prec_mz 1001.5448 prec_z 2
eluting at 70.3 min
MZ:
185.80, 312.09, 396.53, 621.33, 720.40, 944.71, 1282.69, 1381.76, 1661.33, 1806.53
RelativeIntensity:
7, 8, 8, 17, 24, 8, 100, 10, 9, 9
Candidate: ITAPTHVPLQYIGPNQPR, toss-up
Neutral mass: 2001.075 Da
Fragment matches:
b6 621.33
b7 720.40
y11 1282.69
y12 1381.76

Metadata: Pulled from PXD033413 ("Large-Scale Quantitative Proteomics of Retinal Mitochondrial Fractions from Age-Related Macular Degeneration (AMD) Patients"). Sample: Homo sapiens. Conditions of this sample: material: retinal pigment epithelium, organelle-enriched fraction; clinical group: no AMD (Minnesota Grading System stage 1). Digestion protease: trypsin. Data were collected on Orbitrap Fusion Lumos.